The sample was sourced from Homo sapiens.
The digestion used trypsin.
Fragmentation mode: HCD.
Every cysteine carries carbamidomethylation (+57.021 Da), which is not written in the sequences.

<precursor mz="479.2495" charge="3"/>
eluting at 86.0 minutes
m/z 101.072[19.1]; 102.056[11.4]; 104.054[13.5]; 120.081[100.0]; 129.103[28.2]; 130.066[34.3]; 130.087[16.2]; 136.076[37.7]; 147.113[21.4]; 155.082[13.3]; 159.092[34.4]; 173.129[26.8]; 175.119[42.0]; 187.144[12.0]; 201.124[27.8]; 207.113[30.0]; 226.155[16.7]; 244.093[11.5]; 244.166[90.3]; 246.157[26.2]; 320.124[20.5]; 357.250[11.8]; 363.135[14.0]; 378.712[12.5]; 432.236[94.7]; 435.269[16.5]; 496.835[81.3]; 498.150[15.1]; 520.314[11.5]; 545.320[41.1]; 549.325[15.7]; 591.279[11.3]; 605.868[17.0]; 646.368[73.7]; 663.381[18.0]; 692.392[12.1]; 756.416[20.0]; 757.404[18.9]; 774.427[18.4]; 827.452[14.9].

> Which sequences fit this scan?
LSFGDAAQTLWAR [secure]

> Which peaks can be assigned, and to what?
immonium Q: 101.072
immonium F: 120.081
immonium W: 159.092
a(2): 173.129
y(1): 175.119
b(2): 201.124
internal GDA: 244.093
y(2): 246.157
internal FGD: 320.124
y(6)-H2O²⁺: 378.712
y(3): 432.236
y(4): 545.320
b(6): 591.279
y(5): 646.368
y(6)-H2O: 756.416
y(6)-NH3: 757.404
y(6): 774.427
y(7)-H2O: 827.452